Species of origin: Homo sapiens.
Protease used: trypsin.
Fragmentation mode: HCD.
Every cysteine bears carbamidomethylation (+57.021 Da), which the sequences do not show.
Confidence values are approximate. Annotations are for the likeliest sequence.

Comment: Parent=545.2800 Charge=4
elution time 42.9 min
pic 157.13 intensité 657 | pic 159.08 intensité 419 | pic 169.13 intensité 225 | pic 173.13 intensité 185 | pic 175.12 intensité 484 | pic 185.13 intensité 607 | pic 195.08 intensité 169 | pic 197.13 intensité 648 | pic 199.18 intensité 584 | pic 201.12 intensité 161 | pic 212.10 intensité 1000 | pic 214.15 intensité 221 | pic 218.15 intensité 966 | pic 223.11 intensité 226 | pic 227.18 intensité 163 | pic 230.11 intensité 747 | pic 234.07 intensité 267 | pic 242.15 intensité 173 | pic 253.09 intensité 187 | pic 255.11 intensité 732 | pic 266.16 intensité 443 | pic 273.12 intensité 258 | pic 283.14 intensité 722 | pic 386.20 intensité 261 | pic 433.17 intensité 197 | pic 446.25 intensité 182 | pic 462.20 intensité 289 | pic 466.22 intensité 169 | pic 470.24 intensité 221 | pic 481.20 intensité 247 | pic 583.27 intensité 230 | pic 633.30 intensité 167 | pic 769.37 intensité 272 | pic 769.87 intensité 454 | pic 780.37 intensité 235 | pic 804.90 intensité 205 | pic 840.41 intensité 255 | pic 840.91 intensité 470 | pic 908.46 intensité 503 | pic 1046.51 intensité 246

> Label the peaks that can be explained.
y2-NH3 at 201.12; AAS-H2O internal at 212.10; y2 at 218.15; AAS internal at 230.11; b2-H2O at 255.11; b2 at 273.12; b3 at 386.20; y4 at 470.24; y5 at 633.30; y12++ at 769.37; y12++ 13C at 769.87; y6 at 780.37; y13++ at 804.90; y14++ at 840.41; y14++ 13C at 840.91; y7 at 908.46

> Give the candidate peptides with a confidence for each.
[Carbamyl]-TQILAASYELHKFYHDAK 99%